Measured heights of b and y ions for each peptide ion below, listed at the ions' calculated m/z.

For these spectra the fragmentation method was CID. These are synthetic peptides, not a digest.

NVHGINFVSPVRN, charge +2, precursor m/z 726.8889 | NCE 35
289.162 1 y2; 351.178 6 b3; 391.701 1 b7^2+; 408.199 5 b4; 485.283 13 y4; 521.283 8 b5; 572.315 26 y5; 582.812 1 b11^2+; 620.333 100 y11^2+; 635.326 5 b6;
660.862 20 b12^2+; 669.867 9 y12^2+; 671.383 11 y6; 782.394 6 b7; 818.452 9 y7; 881.463 17 b8; 932.495 24 y8; 968.495 8 b9; 1045.579 8 y9; 1102.600 38 y10;
1164.616 3 b11; 1239.659 7 y11

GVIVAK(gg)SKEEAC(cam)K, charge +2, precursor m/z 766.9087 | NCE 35
270.181 17 b3; 307.143 19 y2; 341.716 2 b6^2+; 369.250 11 b4; 378.181 26 y3; 440.287 13 b5; 449.279 1 b8^2+; 507.223 28 y4; 513.801 1 b9^2+; 547.269 8 y8^2+;
578.322 2 b10^2+; 582.788 49 y9^2+; 613.841 7 b11^2+; 632.322 100 y10^2+; 636.266 43 y5; 682.425 33 b6; 688.864 42 y11^2+; 693.856 7 b12^2+; 738.398 17 y12^2+; 851.393 65 y7;
897.552 11 b8; 1026.594 16 b9; 1093.531 30 y8; 1155.637 31 b10; 1164.568 49 y9; 1226.674 25 b11; 1263.636 29 y10; 1386.705 12 b12

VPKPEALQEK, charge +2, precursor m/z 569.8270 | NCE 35
197.128 4 b2; 276.155 2 y2; 325.223 13 b3; 404.214 2 y3; 407.719 2 y7^2+; 471.766 81 y8^2+; 517.298 2 y4; 520.293 51 y9^2+; 551.319 4 b5; 588.335 5 y5;
717.378 4 y6; 735.440 2 b7; 814.430 100 y7; 863.499 4 b8; 942.525 13 y8; 992.541 5 b9; 1039.578 2 y9

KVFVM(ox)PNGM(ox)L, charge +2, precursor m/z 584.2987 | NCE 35
228.171 2 b2; 279.137 2 y2; 336.159 3 y3; 375.239 6 b3; 416.723 4 b7^2+; 445.234 3 b8^2+; 474.307 32 b4; 518.751 100 b9^2+; 547.254 57 y5; 621.343 58 b5;
694.290 30 y6; 718.396 1 b6; 793.358 8 y7; 832.439 7 b7; 889.460 7 b8; 940.427 8 y8; 1036.495 6 b9; 1039.495 1 y9

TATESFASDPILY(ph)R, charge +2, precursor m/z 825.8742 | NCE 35
274.140 3 b3; 403.182 5 b4; 418.149 24 y2; 472.218 14 y7^2+; 490.214 6 b5; 507.736 1 y8^2+; 531.233 27 y3; 581.271 5 y9^2+; 624.787 6 y10^2+; 637.283 17 b6;
644.317 5 y4; 689.308 18 y11^2+; 708.320 22 b7; 739.832 51 y12^2+; 741.370 96 y5; 775.350 8 y13^2+; 795.352 38 b8; 856.396 53 y6; 910.379 32 b9; 943.428 100 y7;
1007.432 2 b10; 1014.466 87 y8; 1120.516 9 b11; 1161.534 30 y9; 1233.600 13 b12; 1248.566 31 y10; 1377.609 5 y11; 1476.629 6 b13; 1478.656 4 y12

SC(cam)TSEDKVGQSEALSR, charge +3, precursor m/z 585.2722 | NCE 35
248.070 11 b2; 262.151 2 y2; 349.118 4 b3; 375.235 4 y3; 395.706 2 y7^2+; 424.217 1 y8^2+; 436.150 1 b4; 446.272 10 y4; 454.195 1 b8^2+; 473.751 1 y9^2+;
537.799 3 y10^2+; 546.735 6 b10^2+; 565.192 3 b5; 575.315 7 y5; 595.312 8 y11^2+; 654.772 5 b12^2+; 659.833 9 y12^2+; 662.347 11 y6; 680.219 1 b6; 690.291 3 b13^2+;
703.350 32 y13^2+; 746.833 2 b14^2+; 753.873 100 y14^2+; 790.405 2 y7; 808.314 1 b7; 847.427 4 y8; 907.383 3 b8; 964.404 2 b9

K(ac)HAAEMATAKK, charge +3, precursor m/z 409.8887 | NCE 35
147.113 10 y1; 154.589 4 b2^2+; 173.626 4 y3^2+; 224.150 11 y4^2+; 225.627 4 b4^2+; 259.668 15 y5^2+; 275.208 6 y2; 290.148 9 b5^2+; 308.172 23 b2; 325.189 35 y6^2+;
346.245 24 y3; 355.668 14 b6^2+; 379.209 15 b3; 389.710 21 y7^2+; 391.187 100 b7^2+; 425.229 5 y8^2+; 441.711 10 b8^2+; 447.293 64 y4; 450.246 16 b4; 460.747 22 y9^2+;
477.229 6 b9^2+; 518.330 51 y5; 529.277 35 y10^2+; 541.277 24 b10^2+; 579.289 69 b5; 649.370 8 y6; 710.329 25 b6; 781.366 6 b7; 882.414 1 b8; 953.451 3 b9